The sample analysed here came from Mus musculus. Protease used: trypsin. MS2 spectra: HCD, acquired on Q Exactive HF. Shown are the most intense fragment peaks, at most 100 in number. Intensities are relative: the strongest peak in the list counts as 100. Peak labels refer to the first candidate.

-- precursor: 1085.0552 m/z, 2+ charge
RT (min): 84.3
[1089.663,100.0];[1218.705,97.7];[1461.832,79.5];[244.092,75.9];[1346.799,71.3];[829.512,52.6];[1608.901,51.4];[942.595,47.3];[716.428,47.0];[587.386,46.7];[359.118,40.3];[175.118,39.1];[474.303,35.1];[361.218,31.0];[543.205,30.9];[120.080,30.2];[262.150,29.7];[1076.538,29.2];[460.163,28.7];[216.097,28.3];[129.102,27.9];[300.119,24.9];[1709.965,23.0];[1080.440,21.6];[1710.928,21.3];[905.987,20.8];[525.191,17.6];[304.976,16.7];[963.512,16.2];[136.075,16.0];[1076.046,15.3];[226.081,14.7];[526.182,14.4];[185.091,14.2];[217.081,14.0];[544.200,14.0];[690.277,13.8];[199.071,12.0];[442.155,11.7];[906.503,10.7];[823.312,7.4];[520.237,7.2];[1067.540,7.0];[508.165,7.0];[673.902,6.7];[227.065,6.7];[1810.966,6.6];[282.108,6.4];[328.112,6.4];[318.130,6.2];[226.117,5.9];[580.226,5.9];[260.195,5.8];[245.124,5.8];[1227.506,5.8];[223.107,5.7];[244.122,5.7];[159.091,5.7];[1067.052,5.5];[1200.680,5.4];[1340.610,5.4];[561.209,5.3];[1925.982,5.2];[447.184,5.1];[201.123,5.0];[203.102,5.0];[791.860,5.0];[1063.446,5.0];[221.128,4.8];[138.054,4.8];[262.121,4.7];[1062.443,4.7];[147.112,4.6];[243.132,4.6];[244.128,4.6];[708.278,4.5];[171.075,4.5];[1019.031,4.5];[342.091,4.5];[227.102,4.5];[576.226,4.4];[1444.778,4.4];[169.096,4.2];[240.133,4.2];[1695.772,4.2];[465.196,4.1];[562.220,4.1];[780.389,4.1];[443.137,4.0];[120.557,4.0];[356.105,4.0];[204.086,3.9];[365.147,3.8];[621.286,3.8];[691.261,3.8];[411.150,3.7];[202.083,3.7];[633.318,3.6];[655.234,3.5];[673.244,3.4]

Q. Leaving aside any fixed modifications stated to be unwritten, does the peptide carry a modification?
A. No.

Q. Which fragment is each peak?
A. 1089.663 y9+ | 1218.705 y10+ | 1461.832 y12+ | 244.092 b2+ | 1346.799 y11+ | 829.512 y7+ | 1608.901 y13+ | 942.595 y8+ | 716.428 y6+ | 587.386 y5+ | 359.118 b3+ | 175.118 y1+ | 474.303 y4+ | 361.218 y3+ | 543.205 b5-H2O+ | 120.080 immonium F | 262.150 y2+ | 1076.538 precursor-NH3++ | 460.163 b4+ | 216.097 a2+ | 300.119 internal DTT-H2O | 1709.965 y14+ | 1080.440 b9+ | 905.987 y15++ | 963.512 y16++ | 1076.046 precursor-H2O++ | 226.081 b2-H2O+ | 185.091 internal TT-H2O | 217.081 internal DT | 690.277 b6-H2O+ | 199.071 internal DT-H2O | 442.155 b4-H2O+ | 823.312 b7+ | 520.237 internal FDKE | 673.902 y11++ | 227.065 b2-NH3+ | 1810.966 y15+ | 318.130 internal DTT | 245.124 y2-NH3+ | 1227.506 b10+ | 1200.680 y10-H2O+ | 1340.610 b11+ | 561.209 b5+ | 203.102 internal TT | 791.860 b13++ | 1063.446 b9-H2O+ iso1 | 1062.443 b9-H2O+ | 243.132 internal LE | 244.128 internal DK | 708.278 b6+ | 1019.031 y17-H2O++ | 342.091 b3-NH3+ | 1444.778 y12-NH3+ | 465.196 internal DTTF | 443.137 b4-NH3+ | 691.261 b6-NH3+

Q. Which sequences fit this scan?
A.
- NEDTTFDKEFLLELLVSR (prob. 0.99)

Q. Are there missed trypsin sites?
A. missed=1; after K8.

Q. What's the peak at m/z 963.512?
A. Assignment for m/z 963.512: y16++, i.e. the last 16 residues (DTTFDKEFLLELLVSR), charge 2+.

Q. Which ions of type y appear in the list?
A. y1, y2, y3, y4, y5, y6, y7, y8, y9, y10, y11, y12, y13, y14, y15 and y16.

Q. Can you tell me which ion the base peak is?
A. The peak at m/z 1089.663 is the ion y9+, which here means the last 9 residues (FLLELLVSR), charge 1+.